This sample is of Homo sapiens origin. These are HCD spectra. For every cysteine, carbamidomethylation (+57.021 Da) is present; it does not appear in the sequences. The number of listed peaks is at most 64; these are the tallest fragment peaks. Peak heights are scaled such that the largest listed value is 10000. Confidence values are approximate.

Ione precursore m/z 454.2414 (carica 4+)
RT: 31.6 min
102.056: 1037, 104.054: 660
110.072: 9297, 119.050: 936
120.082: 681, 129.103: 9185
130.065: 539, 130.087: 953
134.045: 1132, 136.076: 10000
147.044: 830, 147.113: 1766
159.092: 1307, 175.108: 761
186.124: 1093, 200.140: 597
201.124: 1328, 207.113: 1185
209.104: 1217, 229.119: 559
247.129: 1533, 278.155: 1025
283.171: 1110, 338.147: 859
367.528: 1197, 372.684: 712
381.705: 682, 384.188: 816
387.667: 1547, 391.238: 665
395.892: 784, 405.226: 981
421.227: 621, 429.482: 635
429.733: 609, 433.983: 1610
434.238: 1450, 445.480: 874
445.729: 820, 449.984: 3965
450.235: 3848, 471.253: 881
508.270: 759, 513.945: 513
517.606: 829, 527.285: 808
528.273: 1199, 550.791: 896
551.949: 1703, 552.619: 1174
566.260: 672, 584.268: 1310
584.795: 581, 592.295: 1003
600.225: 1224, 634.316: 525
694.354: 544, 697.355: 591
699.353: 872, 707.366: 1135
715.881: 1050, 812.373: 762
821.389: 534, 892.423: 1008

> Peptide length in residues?
Residue count: 15.

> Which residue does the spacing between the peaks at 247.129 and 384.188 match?
Gap: 137.059 | Match: histidine (H) | Residue mass: 137.059

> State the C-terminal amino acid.
Aspartate, D.

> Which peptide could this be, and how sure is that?
KKLEM[Oxidation]DLKDLEAHID
Probability correct: 0.99
Alternative assignments: -

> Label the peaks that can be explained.
m/z 110.072: imm. H
m/z 129.103: b2 2+
m/z 449.984: parent-NH3 4+
m/z 450.235: parent-NH3 4+ M+1
m/z 247.129: y2
m/z 584.268: y5
m/z 707.366: b12-NH3 2+
m/z 134.045: y1
m/z 715.881: b12 2+
m/z 102.056: imm. E
m/z 550.791: b9-NH3 2+
m/z 338.147: int(EAH)
m/z 384.188: y3
m/z 527.285: y9 2+
m/z 812.373: y7
m/z 372.684: b6-NH3 2+
m/z 566.260: y5-H2O
m/z 104.054: imm. M
m/z 697.355: y6
m/z 584.795: y10 2+
m/z 229.119: y2-H2O
Probably mixed in: YAGKVDYKADEWLMK (4+, m/z 454.98): y1 147.113, y2 278.155, y3 391.238, b6 634.316, y6 821.389, y7 892.423